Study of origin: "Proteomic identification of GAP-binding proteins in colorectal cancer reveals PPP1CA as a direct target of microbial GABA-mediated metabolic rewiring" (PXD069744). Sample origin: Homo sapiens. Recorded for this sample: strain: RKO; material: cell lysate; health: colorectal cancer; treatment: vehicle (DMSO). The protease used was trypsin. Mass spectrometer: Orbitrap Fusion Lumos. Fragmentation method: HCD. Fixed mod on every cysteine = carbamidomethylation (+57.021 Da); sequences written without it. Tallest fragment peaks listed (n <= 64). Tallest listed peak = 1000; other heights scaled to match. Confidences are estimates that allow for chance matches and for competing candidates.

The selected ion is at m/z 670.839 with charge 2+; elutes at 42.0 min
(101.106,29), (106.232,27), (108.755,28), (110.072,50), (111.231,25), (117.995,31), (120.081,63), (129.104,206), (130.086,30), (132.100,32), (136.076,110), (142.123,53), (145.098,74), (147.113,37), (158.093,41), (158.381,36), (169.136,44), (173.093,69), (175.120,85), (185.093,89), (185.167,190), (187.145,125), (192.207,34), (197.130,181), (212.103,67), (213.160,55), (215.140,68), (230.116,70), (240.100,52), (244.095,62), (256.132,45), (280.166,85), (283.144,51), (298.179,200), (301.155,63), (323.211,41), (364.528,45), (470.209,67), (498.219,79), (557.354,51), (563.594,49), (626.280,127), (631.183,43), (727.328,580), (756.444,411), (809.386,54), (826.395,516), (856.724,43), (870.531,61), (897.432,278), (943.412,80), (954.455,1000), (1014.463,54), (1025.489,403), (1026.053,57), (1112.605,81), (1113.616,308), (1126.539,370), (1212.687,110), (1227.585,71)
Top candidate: LTTAGAVTQCYR
Probability correct: 99%
Mods: only the fixed ones | Chemical formula: C56H93N17O19S | Theoretical neutral mass: 1339.6554 Da | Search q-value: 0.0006 | Species: Homo sapiens | Specificity: one end was not made by the enzyme | Order not shown by the fragments: C10-Y11
Peak assignments:
(101.106,29) "?", (106.232,27) "?", (108.755,28) "?", (110.072,50) "?", (111.231,25) "?", (117.995,31) "?", (120.081,63) "?", (129.104,206) "?", (130.086,30) "?", (132.100,32) "?", (136.076,110) "imm(Y)", (142.123,53) "?", (145.098,74) "int TA-CO", (147.113,37) "?", (158.093,41) "y1-NH3", (158.381,36) "?", (169.136,44) "?", (173.093,69) "int TA", (175.120,85) "y1", (185.093,89) "?", (185.167,190) "?", (187.145,125) "a2", (192.207,34) "?", (197.130,181) "b2-H2O", (212.103,67) "int TQ-H2O", (213.160,55) "?", (215.140,68) "b2", (230.116,70) "int TQ", (240.100,52) "?", (244.095,62) "?", (256.132,45) "?", (280.166,85) "?", (283.144,51) "?", (298.179,200) "b3-H2O", (301.155,63) "int TAGA", (323.211,41) "?", (364.528,45) "?", (470.209,67) "?", (498.219,79) "y3", (557.354,51) "?", (563.594,49) "?", (626.280,127) "y4", (631.183,43) "?", (727.328,580) "y5", (756.444,411) "?", (809.386,54) "?", (826.395,516) "y6", (856.724,43) "?", (870.531,61) "?", (897.432,278) "y7", (943.412,80) "?", (954.455,1000) "y8", (1014.463,54) "?", (1025.489,403) "y9", (1026.053,57) "?", (1112.605,81) "?", (1113.616,308) "?", (1126.539,370) "y10", (1212.687,110) "?", (1227.585,71) "y11"